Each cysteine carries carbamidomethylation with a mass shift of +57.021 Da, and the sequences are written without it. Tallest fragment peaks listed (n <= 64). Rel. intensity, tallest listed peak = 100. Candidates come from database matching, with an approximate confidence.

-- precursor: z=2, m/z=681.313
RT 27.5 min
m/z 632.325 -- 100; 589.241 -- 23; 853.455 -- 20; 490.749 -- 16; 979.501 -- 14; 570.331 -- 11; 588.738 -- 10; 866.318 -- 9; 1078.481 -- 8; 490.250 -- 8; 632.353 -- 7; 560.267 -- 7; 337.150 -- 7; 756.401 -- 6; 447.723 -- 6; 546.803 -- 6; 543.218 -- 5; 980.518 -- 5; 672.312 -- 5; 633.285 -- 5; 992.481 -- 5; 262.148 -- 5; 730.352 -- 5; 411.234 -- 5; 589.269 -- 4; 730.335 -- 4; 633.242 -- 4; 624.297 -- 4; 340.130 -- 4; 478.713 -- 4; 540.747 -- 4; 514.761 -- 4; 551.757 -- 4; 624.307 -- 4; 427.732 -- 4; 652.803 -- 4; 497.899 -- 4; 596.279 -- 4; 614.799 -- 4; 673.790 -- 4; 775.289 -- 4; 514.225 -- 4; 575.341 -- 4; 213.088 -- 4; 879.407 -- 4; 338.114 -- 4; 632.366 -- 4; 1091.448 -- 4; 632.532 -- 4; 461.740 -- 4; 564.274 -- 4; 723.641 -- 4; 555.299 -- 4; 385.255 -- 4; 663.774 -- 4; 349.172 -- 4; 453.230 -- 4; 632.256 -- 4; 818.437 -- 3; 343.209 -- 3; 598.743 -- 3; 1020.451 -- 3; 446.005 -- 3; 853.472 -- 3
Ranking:
- GGGLGS[Phospho]PGEGGALPR, very strong, 99%
Modifications: phosphorylation on S6
Backbone bonds with an ion: 7 of 14
Residues whose order the peaks leave open: G3-G5, G8-E9, G10-A12, L13-R15
Interpreted peaks: int(LGS[Phospho]) (338.114); y3+ (385.255); y10-H3PO4++ (461.740); y11-H3PO4++ (490.250); y12-H3PO4++ (546.803); y6+ (570.331); y13++ (624.297); prec-H3PO4++ (632.325); y14++ (652.803); prec-H2O++ (672.312); y8+ (756.401); y9+ (853.455); b12-H3PO4+ (879.407); y11-H3PO4+ (979.501); b13-H3PO4+ (992.481); y10+ (1020.451)

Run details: Derived from Homo sapiens. Sample conditions: strain: HEK293T; material: cell lysate; extract: TiO2 phosphopeptide enrichment. Proteins were proteolysed with trypsin.